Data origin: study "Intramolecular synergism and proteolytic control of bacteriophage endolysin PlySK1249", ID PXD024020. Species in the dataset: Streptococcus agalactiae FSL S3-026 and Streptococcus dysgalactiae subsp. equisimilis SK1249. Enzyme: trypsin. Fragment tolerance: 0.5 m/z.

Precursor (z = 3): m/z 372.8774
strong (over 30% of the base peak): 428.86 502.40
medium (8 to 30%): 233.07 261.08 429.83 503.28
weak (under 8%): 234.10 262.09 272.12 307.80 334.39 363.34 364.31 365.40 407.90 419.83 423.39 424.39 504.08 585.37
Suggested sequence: IFELGREPR
Confidence: firm, 99%
Molecular formula: C50H81N15O14
Calculated mass: 1115.6087 Da
Error: +1.5 ppm
Bond coverage: 5 of 8
Order not shown by the fragments: G5-E7, P8-R9
Ions assigned: 233.07 a2, 261.08 b2, 272.12 y2, 307.80 y5(2+), 364.31 y6(2+), 423.39 b7(2+), 428.86 y7(2+), 502.40 y8(2+)